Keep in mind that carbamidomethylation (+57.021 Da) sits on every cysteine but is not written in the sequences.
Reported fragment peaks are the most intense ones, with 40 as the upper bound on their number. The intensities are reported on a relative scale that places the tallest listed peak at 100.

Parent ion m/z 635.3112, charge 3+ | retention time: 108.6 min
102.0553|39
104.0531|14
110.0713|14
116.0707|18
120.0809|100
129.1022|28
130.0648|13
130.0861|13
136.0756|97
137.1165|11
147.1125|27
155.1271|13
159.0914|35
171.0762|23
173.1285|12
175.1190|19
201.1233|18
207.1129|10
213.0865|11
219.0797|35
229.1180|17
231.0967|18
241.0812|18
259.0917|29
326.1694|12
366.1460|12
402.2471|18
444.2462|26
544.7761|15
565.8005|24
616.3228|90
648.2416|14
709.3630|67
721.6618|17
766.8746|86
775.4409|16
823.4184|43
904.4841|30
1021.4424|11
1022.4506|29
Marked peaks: 175.1190 -> y1, 402.2471 -> y3, 565.8005 -> y9^2, 616.3228 -> y10^2, 709.3630 -> y11^2, 766.8746 -> y12^2, 823.4184 -> y13^2, 259.0917 -> b2, 241.0812 -> b2-H2O, 102.0553 -> a1, 231.0967 -> a2, 201.1233 -> int ID-CO, 229.1180 -> int ID, 159.0914 -> imm. W
Leading candidate: EEIDWTTNELRN(+0.98)NLR
Match confidence: favoured
Not ruled out: EEIDWTTN(+0.98)ELRNNLR (outside chance)
Too few site-determining ions to place the modification firmly.
Protein match: Syntaxin-6 (STX6, O43752)

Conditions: Species: Homo sapiens. The protease used was trypsin. Fragmentation method: HCD.